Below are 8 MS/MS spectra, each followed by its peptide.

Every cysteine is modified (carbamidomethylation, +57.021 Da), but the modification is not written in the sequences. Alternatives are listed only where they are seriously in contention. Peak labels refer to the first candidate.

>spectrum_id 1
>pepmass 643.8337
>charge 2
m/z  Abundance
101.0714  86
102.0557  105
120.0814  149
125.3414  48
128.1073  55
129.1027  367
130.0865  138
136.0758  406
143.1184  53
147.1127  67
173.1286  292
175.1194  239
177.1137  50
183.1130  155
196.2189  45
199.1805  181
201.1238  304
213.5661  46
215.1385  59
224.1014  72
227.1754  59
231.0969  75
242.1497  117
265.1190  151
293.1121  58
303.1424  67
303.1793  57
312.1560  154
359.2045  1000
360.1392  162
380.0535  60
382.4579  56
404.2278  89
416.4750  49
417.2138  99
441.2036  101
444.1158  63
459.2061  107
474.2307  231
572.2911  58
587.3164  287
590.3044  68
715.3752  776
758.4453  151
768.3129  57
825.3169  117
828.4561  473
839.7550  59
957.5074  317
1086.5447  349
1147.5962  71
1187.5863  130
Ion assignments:
- y(1), 175.1194
- y(3), 359.2045
- y(4), 474.2307
- y(5), 587.3164
- y(6), 715.3752
- y(7), 828.4561
- y(8), 957.5074
- y(9), 1086.5447
- y(10), 1187.5863
- b(2), 201.1238
- b(4), 459.2061
- b(5), 572.2911
- b(2)-H2O, 183.1130
- b(3)-H2O, 312.1560
- b(4)-H2O, 441.2036
- a(2), 173.1286
- internal-TE, 231.0969
- internal-IQ, 242.1497
- internal-TEE, 360.1392
- imm. Q, 101.0714
- imm. E, 102.0557
Match: VTEEIQLDPSR 0.99
Precursor mass error: +1.1 ppm | Share of listed intensity explained: 64% | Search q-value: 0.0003 | Precursor neutral mass: 1285.653 Da | Residues the ladder does not order: P9-S10

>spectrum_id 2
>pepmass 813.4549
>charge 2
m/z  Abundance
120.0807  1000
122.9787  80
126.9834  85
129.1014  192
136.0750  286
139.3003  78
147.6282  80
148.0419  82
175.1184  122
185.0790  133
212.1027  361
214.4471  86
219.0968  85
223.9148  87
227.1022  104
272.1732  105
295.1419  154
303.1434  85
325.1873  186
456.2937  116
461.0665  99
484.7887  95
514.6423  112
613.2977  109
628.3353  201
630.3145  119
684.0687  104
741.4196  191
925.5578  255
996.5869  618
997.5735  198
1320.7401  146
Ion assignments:
- y(1), 175.1184
- y(2), 272.1732
- y(4), 456.2937
- y(6), 628.3353
- y(7), 741.4196
- y(9), 925.5578
- y(10), 996.5869
- y(13), 1320.7401
- b(6), 630.3145
- b(6)-NH3, 613.2977
- internal-PN, 212.1027
- internal-PNI, 325.1873
- imm. F, 120.0807
Match: TGFPNIALALGDALPR 0.99
Precursor mass error: +1.0 ppm | Share of listed intensity explained: 61% | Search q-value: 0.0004 | Precursor neutral mass: 1624.895 Da | Residues the ladder does not order: T1-F3, P4-I6, L8-A9, G11-D12, A13-L14

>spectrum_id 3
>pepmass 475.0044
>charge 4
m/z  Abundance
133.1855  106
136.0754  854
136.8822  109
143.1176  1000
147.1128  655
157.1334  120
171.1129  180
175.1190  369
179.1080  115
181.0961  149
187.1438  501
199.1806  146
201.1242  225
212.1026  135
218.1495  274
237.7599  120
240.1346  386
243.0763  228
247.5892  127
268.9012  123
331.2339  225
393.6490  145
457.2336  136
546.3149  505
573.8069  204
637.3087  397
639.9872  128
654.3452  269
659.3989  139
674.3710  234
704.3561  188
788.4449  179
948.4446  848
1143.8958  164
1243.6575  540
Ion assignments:
- y(1), 175.1190
- y(4), 546.3149
- y(5), 659.3989
- y(6), 788.4449
- y(9) 2+, 573.8069
- y(10), 1243.6575
- b(2), 171.1129
- b(6), 654.3452
- a(2), 143.1176
Match: GIEKPEPPNFEIGWKR 0.90
Precursor mass error: -0.5 ppm | Share of listed intensity explained: 33% | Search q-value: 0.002 | Source protein: Protein CHLORORESPIRATORY REDUCTION 41, chloroplastic (CRR41, Q9C685) | Precursor neutral mass: 1895.988 Da | Residues the ladder does not order: G1-I2, E3-E6, P8-F10, G13-K15

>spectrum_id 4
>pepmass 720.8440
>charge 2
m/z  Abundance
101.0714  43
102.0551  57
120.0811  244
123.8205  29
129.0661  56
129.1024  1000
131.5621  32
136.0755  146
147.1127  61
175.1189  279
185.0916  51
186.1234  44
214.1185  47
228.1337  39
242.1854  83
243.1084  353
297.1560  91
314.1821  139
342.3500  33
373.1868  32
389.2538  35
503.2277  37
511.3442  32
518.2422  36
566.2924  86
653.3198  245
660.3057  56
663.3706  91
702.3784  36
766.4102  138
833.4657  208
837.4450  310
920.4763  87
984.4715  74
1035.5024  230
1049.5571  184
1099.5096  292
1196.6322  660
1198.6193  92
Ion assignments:
- y(1), 175.1189
- y(4), 566.2924
- y(5), 653.3198
- y(6), 766.4102
- y(7), 837.4450
- y(8), 984.4715
- y(9), 1099.5096
- b(2), 129.0661
- b(3), 243.1084
- y(8)-CH4SO, 920.4763
- y(9)-CH4SO, 1035.5024
- a(2), 101.0714
- imm. Y, 136.0755
Match: AGNVDM(+15.99)ALSLYDR 0.99
Precursor mass error: +1.4 ppm | Share of listed intensity explained: 40% | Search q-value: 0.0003 | Precursor neutral mass: 1439.673 Da | Residues the ladder does not order: A1-G2, L10-D12

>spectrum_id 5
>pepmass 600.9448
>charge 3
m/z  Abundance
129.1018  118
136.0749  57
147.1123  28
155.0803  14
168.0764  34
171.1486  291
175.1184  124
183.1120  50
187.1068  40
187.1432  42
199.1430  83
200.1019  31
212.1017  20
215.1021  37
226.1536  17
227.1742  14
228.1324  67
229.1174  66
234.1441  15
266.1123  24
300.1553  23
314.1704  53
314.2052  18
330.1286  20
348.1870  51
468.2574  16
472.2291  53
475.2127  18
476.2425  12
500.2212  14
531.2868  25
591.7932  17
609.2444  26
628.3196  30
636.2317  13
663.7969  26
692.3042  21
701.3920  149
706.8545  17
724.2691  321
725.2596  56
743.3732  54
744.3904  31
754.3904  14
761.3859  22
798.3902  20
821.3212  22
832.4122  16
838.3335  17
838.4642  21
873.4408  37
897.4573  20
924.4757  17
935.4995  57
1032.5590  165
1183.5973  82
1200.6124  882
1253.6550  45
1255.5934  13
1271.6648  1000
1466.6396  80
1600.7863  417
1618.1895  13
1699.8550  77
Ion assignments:
- b(4), 609.2444
- b(5), 724.2691
- b(6), 821.3212
- b(7) 2+, 475.2127
- b(10) 2+, 663.7969
- b(11) 2+, 692.3042
- y(2)-H2O, 228.1324
- y(2)-NH3, 229.1174
- y(3)-NH3, 300.1553
- b(12)-H2O, 1466.6396
- imm. Y, 136.0749
Match: YRCEDPKFTEGTAQV 0.90
Precursor mass error: -1.3 ppm | Share of listed intensity explained: 14% | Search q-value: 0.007 | Precursor neutral mass: 1799.813 Da | Residues the ladder does not order: Y1-E4, F8-E10, T12-V15

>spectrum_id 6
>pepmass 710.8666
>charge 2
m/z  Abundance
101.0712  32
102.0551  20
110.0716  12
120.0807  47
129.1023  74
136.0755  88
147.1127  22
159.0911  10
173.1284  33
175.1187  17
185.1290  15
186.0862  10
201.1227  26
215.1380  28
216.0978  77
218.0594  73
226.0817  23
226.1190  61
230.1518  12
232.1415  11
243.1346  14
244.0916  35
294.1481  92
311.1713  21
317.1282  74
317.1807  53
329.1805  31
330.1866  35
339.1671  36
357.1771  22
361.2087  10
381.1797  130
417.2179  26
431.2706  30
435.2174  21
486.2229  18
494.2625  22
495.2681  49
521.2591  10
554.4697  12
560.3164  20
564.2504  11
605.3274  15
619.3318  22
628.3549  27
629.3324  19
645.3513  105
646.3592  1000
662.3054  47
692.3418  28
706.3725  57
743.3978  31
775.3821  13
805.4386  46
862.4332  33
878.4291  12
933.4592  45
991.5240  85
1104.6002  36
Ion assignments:
- y(1), 147.1127
- y(5), 435.2174
- y(7), 605.3274
- y(8), 706.3725
- y(9), 805.4386
- y(10), 991.5240
- y(11), 1104.6002
- b(2), 218.0594
- b(3), 317.1282
- y(1)-H2O, 129.1023
- imm. W, 159.0911
Match: GCVIWVTGLSGSGK 0.90
Precursor mass error: +0.4 ppm | Share of listed intensity explained: 17% | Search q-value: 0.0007 | Precursor neutral mass: 1419.719 Da | Residues the ladder does not order: G1-C2, G8-L9, S10-G13

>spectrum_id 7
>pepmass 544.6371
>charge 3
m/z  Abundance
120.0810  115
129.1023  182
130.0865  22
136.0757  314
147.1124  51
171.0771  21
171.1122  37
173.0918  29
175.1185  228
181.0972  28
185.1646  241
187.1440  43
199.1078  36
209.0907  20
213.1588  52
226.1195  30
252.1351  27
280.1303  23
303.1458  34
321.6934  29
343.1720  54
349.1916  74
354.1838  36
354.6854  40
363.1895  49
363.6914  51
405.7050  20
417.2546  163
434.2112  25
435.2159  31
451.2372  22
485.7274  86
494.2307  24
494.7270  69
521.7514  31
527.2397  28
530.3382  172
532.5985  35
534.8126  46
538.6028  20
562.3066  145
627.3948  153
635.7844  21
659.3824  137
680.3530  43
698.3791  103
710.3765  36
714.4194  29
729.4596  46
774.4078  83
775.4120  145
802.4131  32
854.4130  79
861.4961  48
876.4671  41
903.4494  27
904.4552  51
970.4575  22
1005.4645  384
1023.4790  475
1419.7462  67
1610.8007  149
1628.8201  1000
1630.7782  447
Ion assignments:
- y(1), 175.1185
- y(4), 530.3382
- y(5), 627.3948
- y(6), 714.4194
- y(7), 861.4961
- y(13), 1419.7462
- y(13) 2+, 710.3765
- b(2), 213.1588
- a(2), 185.1646
- imm. F, 120.0810
Match: LVPTAAAM(+15.99)FSPNLKR 0.90
Precursor mass error: +1.8 ppm | Share of listed intensity explained: 18% | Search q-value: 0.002 | Precursor neutral mass: 1630.889 Da | Residues the ladder does not order: L1-V2, P3-M8, N12-K14

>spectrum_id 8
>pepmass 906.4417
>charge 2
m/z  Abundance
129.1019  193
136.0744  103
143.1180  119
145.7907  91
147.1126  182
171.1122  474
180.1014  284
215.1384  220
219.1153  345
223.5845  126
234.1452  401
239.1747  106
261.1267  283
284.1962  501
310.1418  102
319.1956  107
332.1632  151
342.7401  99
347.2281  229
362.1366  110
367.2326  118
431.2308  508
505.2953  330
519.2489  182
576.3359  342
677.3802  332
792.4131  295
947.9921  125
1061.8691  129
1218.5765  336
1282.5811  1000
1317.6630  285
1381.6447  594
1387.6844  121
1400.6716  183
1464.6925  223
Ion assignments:
- y(1), 147.1126
- y(2), 234.1452
- y(3), 347.2281
- y(5), 505.2953
- y(6), 576.3359
- y(7), 677.3802
- y(8), 792.4131
- y(12), 1282.5811
- y(13), 1381.6447
- b(2), 171.1122
- b(3), 284.1962
- b(4), 431.2308
- y(1)-H2O, 129.1019
- y(12)-CH4SO, 1218.5765
- y(14)-CH4SO, 1464.6925
- b(4)-CH4SO, 367.2326
- a(2), 143.1180
- internal-TI, 215.1384
- internal-IM(+15.99), 261.1267
- internal-AIM(+15.99), 332.1632
- internal-M(+15.99)VD, 362.1366
Match: VAIM(+15.99)VDDM(+15.99)IDTAGTISK 0.99
Precursor mass error: -0.2 ppm | Share of listed intensity explained: 74% | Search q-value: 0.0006 | Precursor neutral mass: 1810.869 Da | Residues the ladder does not order: V1-A2, D6-I9, G13-T14

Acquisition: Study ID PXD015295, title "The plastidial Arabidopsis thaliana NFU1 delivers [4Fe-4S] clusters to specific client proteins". Sample organism: Arabidopsis thaliana. Proteins were subjected to digestion with trypsin. MS instrument: Q Exactive. Fragments with a clear isotope pattern were recalculated as singly charged ions.